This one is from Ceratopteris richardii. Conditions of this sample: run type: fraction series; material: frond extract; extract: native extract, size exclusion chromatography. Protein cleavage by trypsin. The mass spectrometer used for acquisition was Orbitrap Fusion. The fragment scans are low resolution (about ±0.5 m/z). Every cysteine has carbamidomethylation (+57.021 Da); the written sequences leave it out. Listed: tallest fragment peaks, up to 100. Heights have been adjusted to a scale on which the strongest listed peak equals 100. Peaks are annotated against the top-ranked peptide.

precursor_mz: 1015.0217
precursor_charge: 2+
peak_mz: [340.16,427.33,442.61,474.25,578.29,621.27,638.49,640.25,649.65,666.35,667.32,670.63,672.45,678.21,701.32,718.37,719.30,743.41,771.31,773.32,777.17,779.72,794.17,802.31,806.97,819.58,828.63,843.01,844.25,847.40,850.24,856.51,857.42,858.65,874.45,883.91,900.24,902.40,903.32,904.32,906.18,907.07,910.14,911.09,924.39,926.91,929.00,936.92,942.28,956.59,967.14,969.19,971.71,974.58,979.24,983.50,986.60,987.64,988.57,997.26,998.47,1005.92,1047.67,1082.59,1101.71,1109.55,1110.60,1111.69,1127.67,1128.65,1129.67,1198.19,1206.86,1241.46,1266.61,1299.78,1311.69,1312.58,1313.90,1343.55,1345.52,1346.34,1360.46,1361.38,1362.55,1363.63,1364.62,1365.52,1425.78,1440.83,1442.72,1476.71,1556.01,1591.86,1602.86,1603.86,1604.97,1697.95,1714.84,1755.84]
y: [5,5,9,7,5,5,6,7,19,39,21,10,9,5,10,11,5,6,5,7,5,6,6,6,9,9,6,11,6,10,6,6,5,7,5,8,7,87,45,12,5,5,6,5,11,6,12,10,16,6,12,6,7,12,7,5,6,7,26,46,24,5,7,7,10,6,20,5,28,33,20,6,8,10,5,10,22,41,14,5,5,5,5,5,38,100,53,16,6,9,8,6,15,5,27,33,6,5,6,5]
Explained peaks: 743.41 is y7+ | 856.51 is y8+ +L | 987.64 is y9+ +M | 1101.71 is y10+ +N | 1311.69 is y12+ +PL | 1440.83 is y13+ +E | 718.37 is b7+ | 1442.72 is b14+ | 1425.78 is b14-NH3+ | 1556.01 is y14+ or b15+ | 719.30 is b7+ isotope
Top hit: FPASADEPLNMLGVIQAQK - 90%
PTMs: none; Theoretical neutral mass: 2028.0350 Da; Precursor error: -3.0 ppm; Backbone bonds with an ion: 7 of 18; Organism: Ceratopteris richardii